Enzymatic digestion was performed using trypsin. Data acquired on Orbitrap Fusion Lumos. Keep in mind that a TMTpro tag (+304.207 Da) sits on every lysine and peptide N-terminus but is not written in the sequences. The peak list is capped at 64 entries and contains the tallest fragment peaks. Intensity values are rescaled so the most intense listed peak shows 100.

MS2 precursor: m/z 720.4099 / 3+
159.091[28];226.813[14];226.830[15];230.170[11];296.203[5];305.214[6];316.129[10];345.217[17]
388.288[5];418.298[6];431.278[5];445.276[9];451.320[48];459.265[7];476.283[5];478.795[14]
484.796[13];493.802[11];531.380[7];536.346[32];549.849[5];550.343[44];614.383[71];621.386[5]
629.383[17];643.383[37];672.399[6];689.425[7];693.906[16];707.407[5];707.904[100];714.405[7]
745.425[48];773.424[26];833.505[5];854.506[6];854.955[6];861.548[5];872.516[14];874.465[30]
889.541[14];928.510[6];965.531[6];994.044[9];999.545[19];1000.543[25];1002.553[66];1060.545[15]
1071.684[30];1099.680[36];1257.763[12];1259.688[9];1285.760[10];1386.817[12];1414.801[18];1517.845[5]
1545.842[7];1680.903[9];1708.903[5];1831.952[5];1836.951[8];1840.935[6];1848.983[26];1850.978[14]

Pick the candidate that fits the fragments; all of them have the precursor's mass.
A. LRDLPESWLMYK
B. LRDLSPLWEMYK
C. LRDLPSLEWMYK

B. In terms of matched b and y ions, the counts are 12 for A, 21 for B and 16 for C.

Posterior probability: 99%
Ion assignments: [(707.904, "b9++"), (614.383, "y2"), (451.320, "y1"), (745.425, "y3"), (550.343, "b7++"), (643.383, "b8++"), (1099.680, "b7"), (874.465, "y4"), (1071.684, "a7"), (159.091, "imm(W)"), (773.424, "b10++"), (1414.801, "b9"), (345.217, "b3++"), (1060.545, "y5"), (872.516, "b5-NH3"), (889.541, "b5"), (484.796, "b6-H2O++"), (1257.763, "a8"), (493.802, "b6++"), (316.129, "int WE"), (1285.760, "b8"), (1680.903, "a11"), (445.276, "b5++"), (714.405, "prec-H2O+++"), (689.425, "b3"), (1545.842, "b10"), (854.955, "b11++"), (418.298, "b1"), (672.399, "b3-NH3"), (305.214, "tag ion"), (861.548, "a5"), (1708.903, "b11"), (1517.845, "a10")]